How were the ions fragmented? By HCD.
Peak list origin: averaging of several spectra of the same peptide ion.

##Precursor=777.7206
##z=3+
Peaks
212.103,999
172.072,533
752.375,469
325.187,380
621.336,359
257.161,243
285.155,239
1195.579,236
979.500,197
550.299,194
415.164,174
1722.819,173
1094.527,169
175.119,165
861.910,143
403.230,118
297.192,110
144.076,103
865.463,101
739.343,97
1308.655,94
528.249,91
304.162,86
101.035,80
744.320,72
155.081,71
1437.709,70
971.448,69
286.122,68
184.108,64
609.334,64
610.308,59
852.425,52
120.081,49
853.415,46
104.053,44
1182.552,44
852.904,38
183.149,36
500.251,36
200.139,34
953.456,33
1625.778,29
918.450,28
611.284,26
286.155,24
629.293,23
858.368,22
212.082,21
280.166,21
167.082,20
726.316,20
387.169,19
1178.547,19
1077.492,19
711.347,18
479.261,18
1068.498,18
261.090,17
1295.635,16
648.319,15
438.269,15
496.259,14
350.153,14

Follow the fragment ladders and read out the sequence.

The precursor is at m/z 777.7206, its charge is 3+, and its neutral mass is 2330.140 Da.

Starting from water plus a proton (19.018), the y series reads from the C-terminus:
y1 175.119: +156.101 = R
y2 304.162: +129.043 = E
y3 403.230: +99.068 = V
y4 550.299: +147.069 = F
y5 621.336: +71.037 = A
y6 752.375: +131.039 = M
y7 865.463: +113.088 = L/I
y8 979.500: +114.037 = N
y9 1094.527: +115.027 = D
y10 1195.579: +101.052 = T
y11 1308.655: +113.076 = L/I
y12 1437.709: +129.054 = E
y14 1625.778: +188.069 = tentatively G + M, or S + T, order unknown
y15 1722.819: +97.041 = P
The whole peptide (MH+) lies 608.33 above the last y ion, matching a stretch of undetermined residues

b series, read from the N-terminus, starting from a proton (1.007):
b1 101.035: +100.028 = G with the terminal +43.01
b2 172.072: +71.037 = A
b3 285.155: +113.083 = L/I
b5 496.259: +211.104 = tentatively N + P, order unknown
b6 609.334: +113.075 = L/I

These singly charged ions give only part of the sequence: (carb)-GAL{211.104}LP{188.069}ELTDNLMAFVER. Read L as L or I.

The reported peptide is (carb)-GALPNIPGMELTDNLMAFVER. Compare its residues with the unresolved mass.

PN accounts for the 211.104 gap (calc. 211.096).
GM accounts for the 188.069 gap (calc. 188.062).
Whole peptide: calculated 2330.140 Da, measured 2330.140.

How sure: 99%
Explained peaks: {"y1 +R": 175.119, "y2 +E": 304.162, "y3 +V": 403.230, "y4 +F": 550.299, "y5 +A": 621.336, "y6 +M": 752.375, "y7 +L": 865.463, "y8 +N": 979.500, "y9 +D": 1094.527, "y10 +T": 1195.579, "y11 +L": 1308.655, "y12 +E": 1437.709, "y14 +GM": 1625.778, "y15 +P": 1722.819, "y15++": 861.910, "y16++ +I": 918.450, "b1 +(carb)-G": 101.035, "b2 +A": 172.072, "b3 +L": 285.155, "b5 +PN": 496.259, "b6 +I": 609.334, "y2-H2O": 286.155, "y9-NH3": 1077.492, "y10-NH3": 1178.547, "y15-H2O++": 852.904, "a2": 144.076, "a3": 257.161, "int. PG": 155.081, "int. PN-CO": 184.108, "int. PN": 212.103, "int. ME": 261.090, "int. PGM": 286.122, "int. LPN": 325.187, "int. MAF": 350.153, "int. PGME": 415.164, "int. LPNI": 438.269, "int. PNIPG": 479.261, "int. PGMEL": 528.249, "int. PNIPGM": 610.308, "int. PGMELT": 629.293, "imm(M)": 104.053, "imm(F)": 120.081, "y15-H2O++ 13C": 853.415}